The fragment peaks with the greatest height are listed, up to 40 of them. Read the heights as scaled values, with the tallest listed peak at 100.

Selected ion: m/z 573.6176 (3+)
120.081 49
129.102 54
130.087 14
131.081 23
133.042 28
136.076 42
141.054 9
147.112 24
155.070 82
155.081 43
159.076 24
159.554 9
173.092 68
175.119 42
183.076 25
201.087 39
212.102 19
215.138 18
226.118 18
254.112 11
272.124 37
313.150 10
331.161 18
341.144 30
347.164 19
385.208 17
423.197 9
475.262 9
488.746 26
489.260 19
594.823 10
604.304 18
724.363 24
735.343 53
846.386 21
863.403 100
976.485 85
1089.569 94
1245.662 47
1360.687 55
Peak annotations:
- y1, 175.119
- y3, 347.164
- y4, 475.262
- y5, 604.304
- y6, 735.343
- y7, 863.403
- y8, 976.485
- y8^2+, 488.746
- y9, 1089.569
- y10^2+, 594.823
- y11, 1245.662
- y12, 1360.687
- y13^2+, 724.363
- b2, 201.087
- b3, 272.124
- y7-18^2+, 423.197
- b2-18, 183.076
- b3-18, 254.112
- b4-18, 341.144
- a2, 173.092
- int AS-28, 131.081
- int AS, 159.076
- int N[Deamidated]GVL, 385.208
Putative peptide: EAASN[Deamidated]GVLIQMEKGDR
P(correct): 98%
Lower-ranked matches: none in contention
Molecular formula: C70H119N21O27S
Calculated mass: 1717.8305 Da
Error: +0.3 ppm
Explained intensity: 64%
Cleavages seen: 13 of 15
Species: Homo sapiens
Stretches of unproven order: E1-A2, G14-D15

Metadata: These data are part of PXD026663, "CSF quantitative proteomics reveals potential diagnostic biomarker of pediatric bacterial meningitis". The sample comes from Homo sapiens. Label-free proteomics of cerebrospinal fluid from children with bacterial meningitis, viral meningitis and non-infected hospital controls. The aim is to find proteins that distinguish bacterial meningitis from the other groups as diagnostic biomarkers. Sample conditions: material: cerebrospinal fluid. enzyme=trypsin. Note that the instrument was Q Exactive. Where isotope peaks gave a fragment's charge, it was converted to its singly charged m/z.